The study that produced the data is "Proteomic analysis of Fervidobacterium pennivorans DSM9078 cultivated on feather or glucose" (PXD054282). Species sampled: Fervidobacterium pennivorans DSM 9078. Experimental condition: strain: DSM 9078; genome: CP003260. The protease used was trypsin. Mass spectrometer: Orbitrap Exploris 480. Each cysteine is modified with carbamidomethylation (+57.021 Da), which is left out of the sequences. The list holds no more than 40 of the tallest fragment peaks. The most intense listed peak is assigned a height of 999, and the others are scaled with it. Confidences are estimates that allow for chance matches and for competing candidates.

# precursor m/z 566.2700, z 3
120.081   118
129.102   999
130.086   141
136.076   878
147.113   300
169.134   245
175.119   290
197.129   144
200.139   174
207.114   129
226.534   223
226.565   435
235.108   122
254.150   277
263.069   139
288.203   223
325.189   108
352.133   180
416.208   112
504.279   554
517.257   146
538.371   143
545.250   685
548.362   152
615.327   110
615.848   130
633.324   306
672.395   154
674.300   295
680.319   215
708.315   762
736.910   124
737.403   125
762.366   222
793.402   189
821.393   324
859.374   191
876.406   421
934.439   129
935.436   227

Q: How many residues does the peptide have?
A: It contains 13 residues.

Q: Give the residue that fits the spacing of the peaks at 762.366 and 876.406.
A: The interval measures 114.040 and matches asparagine (N), residue mass 114.043.

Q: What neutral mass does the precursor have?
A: (m/z − 1.00728) × 3 = 1695.788 Da.

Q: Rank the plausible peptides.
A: RVCEYLNEESELR
Certainty: 99%

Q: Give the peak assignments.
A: [(120.081, "b2-NH3++"), (136.076, "immonium Y"), (175.119, "y1+"), (288.203, "y2+"), (416.208, "b3+"), (504.279, "y4+"), (517.257, "a4+"), (545.250, "b4+"), (633.324, "y5+"), (680.319, "a5+"), (708.315, "b5+"), (762.366, "y6+"), (793.402, "a6+"), (821.393, "b6+"), (859.374, "y7-NH3+"), (876.406, "y7+"), (935.436, "b7+")]